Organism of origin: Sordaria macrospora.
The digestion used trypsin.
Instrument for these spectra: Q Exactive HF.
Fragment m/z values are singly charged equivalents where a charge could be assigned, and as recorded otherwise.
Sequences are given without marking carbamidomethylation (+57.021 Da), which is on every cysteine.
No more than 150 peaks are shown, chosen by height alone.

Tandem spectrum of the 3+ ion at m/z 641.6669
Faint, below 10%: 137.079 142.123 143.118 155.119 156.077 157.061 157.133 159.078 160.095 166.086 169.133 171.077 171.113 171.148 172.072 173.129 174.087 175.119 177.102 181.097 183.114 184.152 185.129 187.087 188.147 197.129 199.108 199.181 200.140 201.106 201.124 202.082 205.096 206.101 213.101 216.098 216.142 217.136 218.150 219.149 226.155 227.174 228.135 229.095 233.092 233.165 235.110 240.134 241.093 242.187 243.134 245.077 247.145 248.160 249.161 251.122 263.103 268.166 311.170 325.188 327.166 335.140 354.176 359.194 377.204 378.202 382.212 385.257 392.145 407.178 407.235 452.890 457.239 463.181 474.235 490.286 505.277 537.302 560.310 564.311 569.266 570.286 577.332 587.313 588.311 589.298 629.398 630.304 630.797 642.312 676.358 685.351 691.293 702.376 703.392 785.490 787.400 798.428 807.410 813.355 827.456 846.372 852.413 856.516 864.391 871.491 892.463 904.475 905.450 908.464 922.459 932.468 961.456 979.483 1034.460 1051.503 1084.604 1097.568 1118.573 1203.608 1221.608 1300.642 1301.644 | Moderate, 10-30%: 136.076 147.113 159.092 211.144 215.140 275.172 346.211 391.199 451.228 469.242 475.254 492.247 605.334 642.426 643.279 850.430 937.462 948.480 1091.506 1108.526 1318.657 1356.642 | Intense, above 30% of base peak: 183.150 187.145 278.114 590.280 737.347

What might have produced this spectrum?
- TLYNIPIGNSLFDEAGAK (confidence 99%)

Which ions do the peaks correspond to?
imm Y at 136.08, imm Y isotope at 137.08, int. IG-CO at 143.12, y1 at 147.11, int. IG at 171.11, int. GN at 172.07, int. NS-CO at 174.09, int. IP-CO at 183.15, int. IP-CO isotope at 184.15, a2 at 187.15, a2 isotope at 188.15, b2-H2O at 197.13, y2-H2O at 200.14, y2-NH3 at 201.12, int. NS at 202.08, int. IP at 211.14, b2 at 215.14, b2 isotope at 216.14, y2 at 218.15, int. NI at 228.14, int. FD-CO at 235.11, int. DE at 245.08, int. FD at 263.10, int. PIG at 268.17, y3 at 275.17, int. YN at 278.11, int. NIP at 325.19, y4 at 346.21, b3 at 378.20, int. PIGN at 382.21, int. LYN at 391.20, int. FDE at 392.15, y5-H2O at 457.24, int. FDEA at 463.18, y9++ at 469.24, b4-H2O at 474.24, y5 at 475.25, b4 at 492.25, y16+++ at 570.29, a5 at 577.33, b5-H2O at 587.31, b5-NH3 at 588.31, y6 at 590.28, b5 at 605.33, b6-NH3 at 685.35, b6 at 702.38, y7 at 737.35, y8 at 850.43, y9 at 937.46, y10 at 1051.50, y11-NH3 at 1091.51, y11 at 1108.53, y12-H2O at 1203.61, y12 at 1221.61, y13-H2O at 1300.64, y13-H2O isotope at 1301.64, y13 at 1318.66